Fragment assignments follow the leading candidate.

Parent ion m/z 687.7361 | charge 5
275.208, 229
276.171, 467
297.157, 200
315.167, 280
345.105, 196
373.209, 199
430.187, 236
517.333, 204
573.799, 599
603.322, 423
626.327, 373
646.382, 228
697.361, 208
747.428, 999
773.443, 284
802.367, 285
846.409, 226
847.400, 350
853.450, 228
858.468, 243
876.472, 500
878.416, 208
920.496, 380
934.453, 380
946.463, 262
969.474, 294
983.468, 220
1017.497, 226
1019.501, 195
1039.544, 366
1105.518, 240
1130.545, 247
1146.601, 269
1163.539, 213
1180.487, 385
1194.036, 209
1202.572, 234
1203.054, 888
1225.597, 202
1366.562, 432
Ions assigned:
- y2 +KK, 275.21
- y4 +EL, 517.33
- y5 +E, 646.38
- y6 +T, 747.43
- y7 +Q[Deamidated], 876.47
- y8 +Y, 1039.54
- y10 +GE, 1225.60
- y20^2, 1203.05
- y20^3, 802.37
- y24^3, 969.47
- b20^2, 1105.52
- y7-H2O, 858.47
- y20-H2O^2, 1194.04
- int DGDG, 345.11
Peptide call: ADGDGIILFKPFDDGRETFDGEYQ[Deamidated]TEELKK (confidence 0.85)
Modified residues: deamidation on Q24; Matched intensity: 40%; Bonds covered: 9 of 29; From protein: Protein disulfide-isomerase (M513_06612, A0A085N2H7); Protein's organism: Trichuris suis; Precursor neutral mass: 3433.644 Da; Residues the ladder does not order: A1-I6, I7-K10, P11-D20, G21-E22, E27-L28

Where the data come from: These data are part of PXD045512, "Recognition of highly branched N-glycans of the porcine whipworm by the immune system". Sampled organism(s): Trichuris suis. Proteolysis was carried out with trypsin. For these measurements the instrument was Q Exactive.